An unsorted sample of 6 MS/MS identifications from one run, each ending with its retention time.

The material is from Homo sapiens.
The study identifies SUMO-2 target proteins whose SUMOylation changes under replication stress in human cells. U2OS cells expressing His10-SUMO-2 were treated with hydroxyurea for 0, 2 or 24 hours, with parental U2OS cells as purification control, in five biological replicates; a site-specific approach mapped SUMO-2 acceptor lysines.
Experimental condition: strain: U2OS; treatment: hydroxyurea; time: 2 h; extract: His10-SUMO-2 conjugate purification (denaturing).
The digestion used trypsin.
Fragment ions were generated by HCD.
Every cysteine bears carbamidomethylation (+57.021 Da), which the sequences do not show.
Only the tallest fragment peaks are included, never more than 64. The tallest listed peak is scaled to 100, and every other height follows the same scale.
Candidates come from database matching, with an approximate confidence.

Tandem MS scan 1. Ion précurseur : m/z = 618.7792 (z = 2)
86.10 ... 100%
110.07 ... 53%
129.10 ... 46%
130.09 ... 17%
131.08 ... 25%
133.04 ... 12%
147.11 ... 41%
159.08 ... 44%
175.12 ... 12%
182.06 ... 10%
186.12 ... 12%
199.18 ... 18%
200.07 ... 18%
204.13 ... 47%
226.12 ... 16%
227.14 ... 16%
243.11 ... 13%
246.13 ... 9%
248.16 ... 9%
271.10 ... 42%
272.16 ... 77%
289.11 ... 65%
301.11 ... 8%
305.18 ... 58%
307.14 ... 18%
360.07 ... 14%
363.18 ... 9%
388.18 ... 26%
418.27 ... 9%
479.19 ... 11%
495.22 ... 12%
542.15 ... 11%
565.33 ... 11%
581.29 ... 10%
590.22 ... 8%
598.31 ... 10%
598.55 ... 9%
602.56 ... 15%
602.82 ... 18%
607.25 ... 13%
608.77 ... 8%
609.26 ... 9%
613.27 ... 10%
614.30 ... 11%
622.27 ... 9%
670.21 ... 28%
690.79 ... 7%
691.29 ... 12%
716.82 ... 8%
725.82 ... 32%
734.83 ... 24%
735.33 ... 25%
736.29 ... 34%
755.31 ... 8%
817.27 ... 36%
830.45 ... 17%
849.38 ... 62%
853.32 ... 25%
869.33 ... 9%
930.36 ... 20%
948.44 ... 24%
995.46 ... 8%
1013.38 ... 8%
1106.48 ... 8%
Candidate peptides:
  (+43.01)-SSAVIEQGDCK (0.99)
Peak annotations: 86.10: L/I immonium, 289.11: b3, 849.38: y7, 129.10: y1-H2O, 271.10: b3-H2O, 147.11: y1, 736.29: y6, 388.18: b4, 948.44: y8, 200.07: b2-H2O, 307.14: y2, 130.09: y1-NH3, 607.25: y5, 133.04: C(cam) immonium, 479.19: y4, 590.22: y5-NH3, 301.11: int. QGD
RT (min): 29.3

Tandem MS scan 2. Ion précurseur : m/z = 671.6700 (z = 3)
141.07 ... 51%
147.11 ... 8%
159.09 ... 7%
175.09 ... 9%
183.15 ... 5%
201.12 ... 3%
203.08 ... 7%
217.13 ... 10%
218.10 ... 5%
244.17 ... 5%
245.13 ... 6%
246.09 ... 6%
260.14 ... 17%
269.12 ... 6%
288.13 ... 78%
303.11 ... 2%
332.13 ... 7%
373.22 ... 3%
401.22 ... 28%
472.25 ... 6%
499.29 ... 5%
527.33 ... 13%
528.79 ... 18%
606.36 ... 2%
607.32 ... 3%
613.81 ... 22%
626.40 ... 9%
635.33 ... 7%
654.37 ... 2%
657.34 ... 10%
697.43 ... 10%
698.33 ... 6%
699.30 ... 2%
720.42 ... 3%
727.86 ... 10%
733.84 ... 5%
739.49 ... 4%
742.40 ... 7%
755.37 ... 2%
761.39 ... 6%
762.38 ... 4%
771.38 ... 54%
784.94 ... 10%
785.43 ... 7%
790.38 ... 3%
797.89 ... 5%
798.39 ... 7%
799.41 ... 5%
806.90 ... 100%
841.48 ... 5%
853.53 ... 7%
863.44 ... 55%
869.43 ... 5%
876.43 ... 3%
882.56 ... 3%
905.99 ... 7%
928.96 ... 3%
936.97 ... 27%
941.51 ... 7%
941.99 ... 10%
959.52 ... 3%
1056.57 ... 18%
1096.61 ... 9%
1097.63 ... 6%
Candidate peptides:
  (+43.01)-PFLASLDGHRDGVNCLAK (0.99)
Peak annotations: 806.90: y15 2+, 288.13: b2, 863.44: y16 2+, 771.38: y14 2+, 141.07: b1, 401.22: b3, 936.97: y17 2+, 613.81: y11 2+, 260.14: a2, 727.86: y13 2+, 147.11: y1, 798.39: y15-NH3 2+, 472.25: b4, 797.89: y15-H2O 2+, 373.22: a3, 201.12: y2-NH3, 876.43: y8, 654.37: b6-H2O
RT (min): 86.0

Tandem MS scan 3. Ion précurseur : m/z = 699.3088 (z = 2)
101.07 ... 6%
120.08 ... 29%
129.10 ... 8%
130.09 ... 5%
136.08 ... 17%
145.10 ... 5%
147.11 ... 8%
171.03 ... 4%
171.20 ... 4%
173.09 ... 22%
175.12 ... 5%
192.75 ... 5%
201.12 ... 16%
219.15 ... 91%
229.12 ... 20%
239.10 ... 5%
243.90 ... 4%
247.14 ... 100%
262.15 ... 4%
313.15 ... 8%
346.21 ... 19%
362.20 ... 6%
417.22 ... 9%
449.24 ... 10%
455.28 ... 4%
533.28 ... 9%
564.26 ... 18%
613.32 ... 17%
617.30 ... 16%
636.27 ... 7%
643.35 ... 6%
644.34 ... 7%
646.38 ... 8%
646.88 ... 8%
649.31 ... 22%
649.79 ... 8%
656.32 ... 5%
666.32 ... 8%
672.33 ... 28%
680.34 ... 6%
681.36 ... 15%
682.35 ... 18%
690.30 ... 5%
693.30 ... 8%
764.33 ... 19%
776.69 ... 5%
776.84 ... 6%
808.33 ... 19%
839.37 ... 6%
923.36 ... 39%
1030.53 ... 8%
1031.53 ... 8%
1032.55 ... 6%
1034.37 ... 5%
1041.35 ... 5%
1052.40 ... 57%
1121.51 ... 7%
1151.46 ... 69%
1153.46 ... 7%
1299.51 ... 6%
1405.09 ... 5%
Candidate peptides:
  VFVEDDEN(+0.98)SSQK (0.99)
Peak annotations: 247.14: b2, 219.15: a2, 1151.46: y10, 1052.40: y9, 923.36: y8, 120.08: F immonium, 229.12: int. VE, 346.21: b3, 808.33: y7, 564.26: y5, 201.12: int. VE-CO, 449.24: y4, 147.11: y1, 693.30: y6, 129.10: y1-H2O, 101.07: Q immonium, 362.20: y3, 690.30: p-H2O 2+, 130.09: y1-NH3
RT (min): 25.2

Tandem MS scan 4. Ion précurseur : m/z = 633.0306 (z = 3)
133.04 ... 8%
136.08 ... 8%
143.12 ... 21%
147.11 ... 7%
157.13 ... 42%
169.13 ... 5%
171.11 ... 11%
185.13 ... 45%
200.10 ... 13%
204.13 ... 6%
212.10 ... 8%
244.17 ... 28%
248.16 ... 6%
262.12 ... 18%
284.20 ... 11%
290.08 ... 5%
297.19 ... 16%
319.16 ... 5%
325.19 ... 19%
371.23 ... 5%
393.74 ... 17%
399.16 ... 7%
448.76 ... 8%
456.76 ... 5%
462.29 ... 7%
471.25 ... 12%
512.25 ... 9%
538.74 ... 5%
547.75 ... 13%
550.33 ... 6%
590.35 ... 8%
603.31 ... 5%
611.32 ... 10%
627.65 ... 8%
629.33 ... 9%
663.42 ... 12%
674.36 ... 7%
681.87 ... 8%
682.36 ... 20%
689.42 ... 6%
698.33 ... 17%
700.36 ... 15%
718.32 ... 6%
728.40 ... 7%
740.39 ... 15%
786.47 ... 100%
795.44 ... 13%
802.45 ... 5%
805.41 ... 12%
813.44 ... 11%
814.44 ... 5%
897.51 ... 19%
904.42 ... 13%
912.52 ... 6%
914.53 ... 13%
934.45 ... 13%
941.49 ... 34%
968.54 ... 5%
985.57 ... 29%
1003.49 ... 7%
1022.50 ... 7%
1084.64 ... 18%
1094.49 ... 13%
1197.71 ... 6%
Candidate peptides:
  AIVSGGGGTIVAQPVQTLTK (0.99)
Peak annotations: 786.47: y7, 185.13: b2, 157.13: a2, 985.57: y9, 143.12: int. VA-CO, 682.36: b9-H2O, 325.19: int. QPV, 897.51: y8-NH3, 1084.64: y10, 393.74: y7 2+, 700.36: b9, 914.53: y8, 795.44: b10-H2O, 200.10: int. AQ, 813.44: b10, 171.11: int. VA, 284.20: b3, 448.76: y8-H2O 2+, 590.35: y5, 462.29: y4, 147.11: y1, 689.42: y6, 912.52: b11, 1197.71: y11, 248.16: y2, 371.23: b4, 968.54: y9-NH3
RT (min): 70.1

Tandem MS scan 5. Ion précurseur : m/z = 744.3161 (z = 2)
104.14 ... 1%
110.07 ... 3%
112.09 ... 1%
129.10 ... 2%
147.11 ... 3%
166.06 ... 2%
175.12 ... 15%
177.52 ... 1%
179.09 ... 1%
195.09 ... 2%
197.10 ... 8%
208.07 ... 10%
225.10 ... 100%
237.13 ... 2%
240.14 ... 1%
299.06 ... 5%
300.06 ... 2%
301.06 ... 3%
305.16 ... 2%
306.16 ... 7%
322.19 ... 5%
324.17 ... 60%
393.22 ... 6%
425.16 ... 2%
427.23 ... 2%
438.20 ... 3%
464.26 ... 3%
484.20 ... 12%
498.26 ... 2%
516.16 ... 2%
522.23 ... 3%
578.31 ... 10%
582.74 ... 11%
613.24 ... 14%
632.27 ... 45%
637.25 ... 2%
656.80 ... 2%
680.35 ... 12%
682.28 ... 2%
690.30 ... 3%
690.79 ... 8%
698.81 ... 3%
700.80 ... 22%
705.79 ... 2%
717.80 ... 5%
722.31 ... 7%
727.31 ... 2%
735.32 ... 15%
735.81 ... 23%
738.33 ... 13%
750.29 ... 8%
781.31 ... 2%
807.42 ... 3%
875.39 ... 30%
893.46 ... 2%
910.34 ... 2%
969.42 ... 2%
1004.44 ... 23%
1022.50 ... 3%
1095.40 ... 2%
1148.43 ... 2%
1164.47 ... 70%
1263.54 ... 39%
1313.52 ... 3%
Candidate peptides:
  SHVCEHCNAAFR (0.99)
Peak annotations: 225.10: b2, 1164.47: y9, 324.17: b3, 632.27: y10 2+, 1263.54: y10, 875.39: y7, 735.81: p-NH3 2+, 1004.44: y8, 700.80: y11 2+, 175.12: y1, 735.32: p-H2O 2+, 613.24: b5, 738.33: y6, 484.20: b4, 582.74: y9 2+, 578.31: y5, 197.10: a2, 750.29: b6, 306.16: b3-H2O, 722.31: a6, 393.22: y3, 322.19: y2, 110.07: H immonium, 1313.52: b11, 464.26: y4, 438.20: y7 2+, 910.34: b7, 237.13: int. HV, 1148.43: b10-H2O, 1095.40: b9, 305.16: y2-NH3, 112.09: R-NH3 immonium
RT (min): 10.9

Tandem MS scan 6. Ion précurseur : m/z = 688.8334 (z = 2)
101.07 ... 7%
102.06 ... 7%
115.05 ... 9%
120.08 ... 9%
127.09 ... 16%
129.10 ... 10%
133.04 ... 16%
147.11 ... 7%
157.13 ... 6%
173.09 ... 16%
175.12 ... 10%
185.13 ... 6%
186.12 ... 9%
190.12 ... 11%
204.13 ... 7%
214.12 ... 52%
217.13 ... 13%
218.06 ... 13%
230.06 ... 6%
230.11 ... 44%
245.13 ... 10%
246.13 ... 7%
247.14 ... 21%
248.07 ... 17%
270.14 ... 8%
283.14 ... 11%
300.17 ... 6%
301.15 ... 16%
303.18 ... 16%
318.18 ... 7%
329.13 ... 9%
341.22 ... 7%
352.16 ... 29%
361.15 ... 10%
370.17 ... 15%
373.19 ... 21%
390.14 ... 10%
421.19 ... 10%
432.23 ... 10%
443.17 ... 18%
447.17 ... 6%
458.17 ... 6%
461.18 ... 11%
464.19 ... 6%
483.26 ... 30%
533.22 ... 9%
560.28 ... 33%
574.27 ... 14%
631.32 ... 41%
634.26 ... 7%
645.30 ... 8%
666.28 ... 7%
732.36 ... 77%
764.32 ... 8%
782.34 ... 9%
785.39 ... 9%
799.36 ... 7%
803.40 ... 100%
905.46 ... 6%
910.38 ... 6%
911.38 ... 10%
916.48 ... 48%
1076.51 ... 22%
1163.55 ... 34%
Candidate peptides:
  (+43.01)-AVSCLATAQEGAR (0.99)
Peak annotations: 803.40: y8, 732.36: y7, 214.12: b2, 916.48: y9, 631.32: y6, 1163.55: y11, 560.28: y5, 1076.51: y10, 443.17: b4-H2O, 248.07: int. SC, 173.09: int. AT, 301.15: b3, 133.04: C(cam) immonium, 303.18: y3, 574.27: b5, 283.14: b3-H2O, 461.18: b4, 175.12: y1, 361.15: int. SCL, 785.39: y8-H2O, 115.05: b1, 186.12: a2, 645.30: b6, 101.07: Q immonium, 102.06: E immonium, 230.06: int. SC-H2O, 157.13: int. LA-CO, 185.13: int. LA
RT (min): 56.9